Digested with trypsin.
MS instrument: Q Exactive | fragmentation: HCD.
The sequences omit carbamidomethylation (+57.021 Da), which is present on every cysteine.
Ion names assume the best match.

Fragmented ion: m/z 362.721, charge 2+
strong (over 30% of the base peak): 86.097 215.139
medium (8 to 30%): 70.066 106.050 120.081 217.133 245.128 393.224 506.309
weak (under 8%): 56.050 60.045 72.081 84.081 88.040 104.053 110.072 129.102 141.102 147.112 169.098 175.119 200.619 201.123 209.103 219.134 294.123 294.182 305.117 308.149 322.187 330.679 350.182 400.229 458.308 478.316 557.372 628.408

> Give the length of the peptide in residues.
Its length is 7 residues.

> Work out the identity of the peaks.
mz,ion
60.05,imm(S)
86.10,imm(L/I)
88.04,y1-H2O
106.05,y1
110.07,imm(H)
201.12,y2-H2O
209.10,b2
219.13,y2
322.19,b3
393.22,b4
478.32,a5
506.31,b5

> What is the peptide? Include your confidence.
#1 AHLALLS 0.98

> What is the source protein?
NADH dehydrogenase [ubiquinone] 1 alpha subcomplex subunit 13 (PSYICH_LOCUS1500, A0A9P0CHZ6), residues 145 to 151.